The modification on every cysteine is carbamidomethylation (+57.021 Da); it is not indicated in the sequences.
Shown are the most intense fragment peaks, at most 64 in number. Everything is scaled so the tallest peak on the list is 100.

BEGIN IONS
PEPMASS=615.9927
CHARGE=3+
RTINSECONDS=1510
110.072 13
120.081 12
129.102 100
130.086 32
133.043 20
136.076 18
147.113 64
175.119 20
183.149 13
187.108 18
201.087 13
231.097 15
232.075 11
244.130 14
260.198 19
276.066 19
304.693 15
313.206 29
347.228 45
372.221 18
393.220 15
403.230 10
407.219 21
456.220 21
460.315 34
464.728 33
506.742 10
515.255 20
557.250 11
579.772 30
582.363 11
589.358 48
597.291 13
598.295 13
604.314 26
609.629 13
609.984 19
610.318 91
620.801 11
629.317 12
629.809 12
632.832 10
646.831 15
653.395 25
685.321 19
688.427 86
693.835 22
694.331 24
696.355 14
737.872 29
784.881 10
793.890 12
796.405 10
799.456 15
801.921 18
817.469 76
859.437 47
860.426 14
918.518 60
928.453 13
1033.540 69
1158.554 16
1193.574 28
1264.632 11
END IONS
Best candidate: KDKPLACDTEVEISIK (99%)
Modifications: only the fixed ones | Chemical formula: C79H136N20O28S | Calculated mass: 1844.9554 Da | Share of listed intensity explained: 81% | Bonds covered: 14 of 15 | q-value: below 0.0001 | Neutral mass: 1844.956 Da
Interpreted peaks: 129.102: y1-H2O, 610.318: precursor-NH3^3, 688.427: y6, 817.469: y7, 1033.540: y9, 147.113: y1, 918.518: y8, 589.358: y5, 859.437: y15^2, 347.228: y3, 460.315: y4, 464.728: b8^2, 130.086: y1-NH3, 579.772: b10^2, 737.872: y13^2, 1193.574: y10, 653.395: b6, 694.331: b12^2 M+1, 693.835: b12^2, 407.219: b7^2, 456.220: b8-NH3^2, 515.255: b9^2, 133.043: C(cam) immonium, 260.198: y2, 609.984: precursor-H2O^3, 276.066: int CD, 685.321: b12-NH3^2, 801.921: y14^2, 372.221: b3, 1158.554: b10, 231.097: int TE, 799.456: y7-H2O, 244.130: b2, 928.453: b8, 597.291: y10^2, 629.317: b11^2, 793.890: b14^2, 620.801: b11-NH3^2, 232.075: int AC, 582.363: b5, 1264.632: y11, 784.881: b14-H2O^2, 796.405: b7-NH3, 506.742: b9-NH3^2

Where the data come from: The sample was obtained from Scophthalmus maximus. Sample conditions: material: liver lipid droplets; time: 48 hours post-injection; treatment: PBS injection (control). The digesting enzyme was trypsin. Note that the data were acquired on Q Exactive HF with HCD fragmentation.